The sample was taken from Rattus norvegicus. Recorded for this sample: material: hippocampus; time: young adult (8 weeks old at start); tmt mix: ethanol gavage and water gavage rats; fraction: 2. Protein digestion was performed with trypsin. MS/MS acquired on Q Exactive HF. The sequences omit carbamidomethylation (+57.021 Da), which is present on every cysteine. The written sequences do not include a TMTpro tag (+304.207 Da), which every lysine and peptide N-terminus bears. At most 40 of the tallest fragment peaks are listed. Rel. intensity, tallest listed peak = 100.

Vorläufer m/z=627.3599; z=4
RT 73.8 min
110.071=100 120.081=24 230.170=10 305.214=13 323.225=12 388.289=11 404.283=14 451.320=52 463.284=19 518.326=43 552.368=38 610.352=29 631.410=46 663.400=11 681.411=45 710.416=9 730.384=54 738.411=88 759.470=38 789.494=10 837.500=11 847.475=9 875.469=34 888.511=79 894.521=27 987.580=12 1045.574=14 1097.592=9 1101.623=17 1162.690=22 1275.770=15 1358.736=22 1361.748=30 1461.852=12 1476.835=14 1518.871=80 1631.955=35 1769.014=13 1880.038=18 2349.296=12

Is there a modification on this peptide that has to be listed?
None to report.

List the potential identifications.
SAFQHLGWIKPGLGSGSR
Confidence in the match: confident

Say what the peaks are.
immonium H: 110.071
immonium F: 120.081
cleaved tag: 305.214
b2: 463.284
b3: 610.352
a4: 710.416
y8: 730.384
b4: 738.411
internal GWIK: 789.494
a5: 847.475
b5: 875.469
b7: 1045.574
y9: 1162.690
y10: 1275.770
y11: 1461.852
y12: 1518.871
y13: 1631.955
y14: 1769.014
y15-NH3: 1880.038

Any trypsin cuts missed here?
There are none.

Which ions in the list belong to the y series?
y8, y9, y10, y11, y12, y13 and y14.

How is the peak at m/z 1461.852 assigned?
The signal at m/z 1461.852 corresponds to y11, namely the last 11 residues (WIKPGLGSGSR), charge 1+.

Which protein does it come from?
Microsomal glutathione S-transferase 3 (Mgst3, D4ADS4), residues 201 to 218; the same sequence is also encoded elsewhere (other genes: 1).